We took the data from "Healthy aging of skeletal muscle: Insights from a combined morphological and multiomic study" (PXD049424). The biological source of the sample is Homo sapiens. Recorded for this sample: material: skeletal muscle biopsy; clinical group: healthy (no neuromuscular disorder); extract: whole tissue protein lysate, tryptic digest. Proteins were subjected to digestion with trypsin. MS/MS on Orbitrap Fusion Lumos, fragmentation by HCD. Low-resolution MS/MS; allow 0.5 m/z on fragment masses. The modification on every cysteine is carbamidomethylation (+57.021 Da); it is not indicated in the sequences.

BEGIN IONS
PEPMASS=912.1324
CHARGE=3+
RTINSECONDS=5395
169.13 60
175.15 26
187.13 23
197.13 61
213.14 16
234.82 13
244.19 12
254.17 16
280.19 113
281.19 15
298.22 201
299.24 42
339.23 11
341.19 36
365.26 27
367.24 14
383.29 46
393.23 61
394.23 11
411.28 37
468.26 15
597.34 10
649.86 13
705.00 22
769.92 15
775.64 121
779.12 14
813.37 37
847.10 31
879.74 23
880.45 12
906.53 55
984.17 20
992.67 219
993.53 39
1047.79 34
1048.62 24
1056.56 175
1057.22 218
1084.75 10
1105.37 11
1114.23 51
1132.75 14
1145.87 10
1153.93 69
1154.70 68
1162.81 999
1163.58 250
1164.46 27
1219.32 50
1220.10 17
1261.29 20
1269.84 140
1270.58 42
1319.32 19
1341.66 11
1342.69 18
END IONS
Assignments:
m/z 175.15: y1
m/z 992.67: y16^2+
m/z 1056.56: y17^2+
m/z 705.00: y17^3+
m/z 1114.23: y18^2+
m/z 1162.81: y19^2+
m/z 1219.32: y20^2+
m/z 813.37: y20^3+
m/z 1269.84: y21^2+
m/z 847.10: y21^3+
m/z 197.13: b2
m/z 298.22: b3
m/z 411.28: b4
m/z 280.19: b3-18
m/z 393.23: b4-18
m/z 169.13: a2
m/z 383.29: a4
m/z 775.64: b14^2+ or y19^3+
m/z 394.23: b4-18 iso1
Candidate: PVTIPDKPNSEEEIVNFVEEHRR
Conf.: 99%
PTMs: none
Chemical formula: C119H188N34O40
Monoisotopic mass: 2733.3722 Da
Mass error: +1.2 ppm
Explained intensity: 65%
Bond coverage: 7 of 22
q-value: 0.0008
Protein: Calsequestrin-1 (CASQ1, P31415)
Protein positions: 239-261
Organism: Homo sapiens
Observed mass: 2733.375 Da
Specificity: one end was not made by the enzyme